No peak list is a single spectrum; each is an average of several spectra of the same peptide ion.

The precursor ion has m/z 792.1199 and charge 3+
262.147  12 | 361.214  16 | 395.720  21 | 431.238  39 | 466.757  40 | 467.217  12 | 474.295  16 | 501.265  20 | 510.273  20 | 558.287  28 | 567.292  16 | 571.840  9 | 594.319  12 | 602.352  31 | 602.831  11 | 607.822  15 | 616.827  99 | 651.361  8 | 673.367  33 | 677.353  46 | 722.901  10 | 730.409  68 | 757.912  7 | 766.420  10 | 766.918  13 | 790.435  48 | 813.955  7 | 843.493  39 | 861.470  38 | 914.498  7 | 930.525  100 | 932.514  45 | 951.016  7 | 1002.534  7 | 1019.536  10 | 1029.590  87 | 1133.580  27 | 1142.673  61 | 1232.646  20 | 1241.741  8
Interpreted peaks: y(2) = 262.147; y(3) = 361.214; y(4) = 474.295; y(5) = 602.352; y(6) = 730.409; y(7) = 843.493; y(8) = 930.525; y(9) = 1029.590; y(10) = 1142.673; y(10)++ = 571.840; y(11) = 1241.741; b(4) = 467.217; b(6) = 677.353; b(7) = 790.435; b(7)++ = 395.720; b(8) = 861.470; b(8)++ = 431.238; b(9) = 932.514; b(9)++ = 466.757; b(10) = 1019.536; b(10)++ = 510.273; b(11) = 1133.580; b(11)++ = 567.292; b(12) = 1232.646; b(12)++ = 616.827; b(13)++ = 673.367; b(14)++ = 722.901; b(15)++ = 766.420; b(18)++ = 951.016; b(9)-H2O = 914.498; b(10)-H2O++ = 501.265; b(11)-H2O++ = 558.287; b(12)-H2O++ = 607.822; b(16)-H2O++ = 813.955; b(15)++ isotope = 766.918
Peptide candidates:
1) HTIDPILAASNVIVSLQQLVSR: 0.99
Modified residues: none; Calculated mass: 2373.3380 Da

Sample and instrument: Sample organism: Zea mays. Precursor fragmentation: CID.